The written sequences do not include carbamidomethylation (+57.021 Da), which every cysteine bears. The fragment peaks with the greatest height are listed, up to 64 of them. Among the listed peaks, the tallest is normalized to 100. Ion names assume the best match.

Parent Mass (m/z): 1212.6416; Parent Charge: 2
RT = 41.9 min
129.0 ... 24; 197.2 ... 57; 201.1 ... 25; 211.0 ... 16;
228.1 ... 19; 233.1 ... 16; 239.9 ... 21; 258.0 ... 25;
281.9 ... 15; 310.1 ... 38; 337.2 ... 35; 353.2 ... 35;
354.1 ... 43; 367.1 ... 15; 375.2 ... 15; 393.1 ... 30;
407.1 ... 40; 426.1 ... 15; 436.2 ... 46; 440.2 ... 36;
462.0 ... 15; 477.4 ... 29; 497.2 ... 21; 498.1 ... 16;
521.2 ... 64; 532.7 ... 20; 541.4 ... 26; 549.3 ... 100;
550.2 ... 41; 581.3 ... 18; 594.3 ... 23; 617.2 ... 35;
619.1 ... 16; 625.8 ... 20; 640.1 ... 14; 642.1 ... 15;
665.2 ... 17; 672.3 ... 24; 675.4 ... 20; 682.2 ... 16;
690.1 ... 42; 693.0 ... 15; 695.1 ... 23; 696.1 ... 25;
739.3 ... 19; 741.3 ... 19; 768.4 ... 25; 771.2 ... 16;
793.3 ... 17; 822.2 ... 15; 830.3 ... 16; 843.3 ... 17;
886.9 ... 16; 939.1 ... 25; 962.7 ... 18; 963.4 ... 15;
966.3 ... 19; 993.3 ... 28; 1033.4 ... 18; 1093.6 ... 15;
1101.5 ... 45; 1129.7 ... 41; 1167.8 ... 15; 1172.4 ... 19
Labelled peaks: 129.0 [y1-H2O]; 239.9 [b2]; 258.0 [y2-H2O]; 337.2 [b3]; 375.2 [y3]; 436.2 [b4]; 521.2 [a5]; 549.3 [b5]; 550.2 [b5 isotope]; 672.3 [y6-H2O]; 690.1 [y6]; 830.3 [b8]; 1033.4 [y9]
Possible sequences:
  (pyro)-QKPVLPALMAETELMVVDTVEK (prob. 0.90)
Theoretical neutral mass: 2423.2692 Da | Mass error: -0.2 ppm | Cleavages seen: 8 of 21 | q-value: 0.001 | Source protein: Exosome complex component 10 homolog (Rrp6, Q9VFF3) | Position in protein: 258-279 | Protein's organism: Drosophila melanogaster | Stretches of unproven order: Q1-K2, P6-L8, M9-E13, L14-V16, V17-T19, V20-K22

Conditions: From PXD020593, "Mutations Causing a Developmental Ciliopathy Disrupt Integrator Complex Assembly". Species in the dataset: Drosophila melanogaster and Homo sapiens. Sample conditions: strain: S2. Protein cleavage by trypsin. What were the spectra measured on? Orbitrap Fusion. Low-resolution MS/MS; allow 0.5 m/z on fragment masses.